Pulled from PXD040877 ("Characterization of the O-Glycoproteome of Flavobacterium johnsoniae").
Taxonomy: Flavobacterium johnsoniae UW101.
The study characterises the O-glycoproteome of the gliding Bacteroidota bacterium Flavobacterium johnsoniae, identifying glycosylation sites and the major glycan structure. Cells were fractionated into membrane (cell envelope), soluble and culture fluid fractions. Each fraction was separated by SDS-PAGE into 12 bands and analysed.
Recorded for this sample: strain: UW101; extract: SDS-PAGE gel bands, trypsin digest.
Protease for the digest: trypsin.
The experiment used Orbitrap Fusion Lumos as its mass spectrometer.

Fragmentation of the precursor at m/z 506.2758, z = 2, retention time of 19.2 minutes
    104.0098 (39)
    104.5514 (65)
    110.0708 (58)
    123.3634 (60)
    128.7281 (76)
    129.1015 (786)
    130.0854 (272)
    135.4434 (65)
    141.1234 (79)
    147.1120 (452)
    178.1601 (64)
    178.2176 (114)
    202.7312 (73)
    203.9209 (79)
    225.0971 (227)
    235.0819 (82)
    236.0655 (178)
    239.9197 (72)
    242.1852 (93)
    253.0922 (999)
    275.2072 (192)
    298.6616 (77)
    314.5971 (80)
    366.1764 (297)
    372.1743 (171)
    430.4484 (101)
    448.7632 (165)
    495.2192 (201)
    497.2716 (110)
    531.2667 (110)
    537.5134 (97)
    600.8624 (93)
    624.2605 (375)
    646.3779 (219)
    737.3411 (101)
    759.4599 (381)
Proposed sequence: DHIEEIKK, confident
Modified residues: none
Error: -2.6 ppm
Intensity explained: 77%
Cleavages seen: 7 of 7
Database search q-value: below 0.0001
From protein: Chromosome segregation protein (Fjoh_2587, A5FGQ3)
Residues: 113-120
Species: Flavobacterium johnsoniae
Fragment matches:
m/z 110.0708: Imm-H
m/z 129.1015: y1-H2O
m/z 130.0854: y1-NH3
m/z 147.1120: y1
m/z 225.0971: a2
m/z 235.0819: b2-H2O
m/z 242.1852: int IK
m/z 253.0922: b2
m/z 275.2072: y2
m/z 366.1764: b3
m/z 372.1743: int IEE
m/z 448.7632: y7++
m/z 495.2192: b4
m/z 497.2716: p-H2O++
m/z 624.2605: b5
m/z 646.3779: y5
m/z 737.3411: b6
m/z 759.4599: y6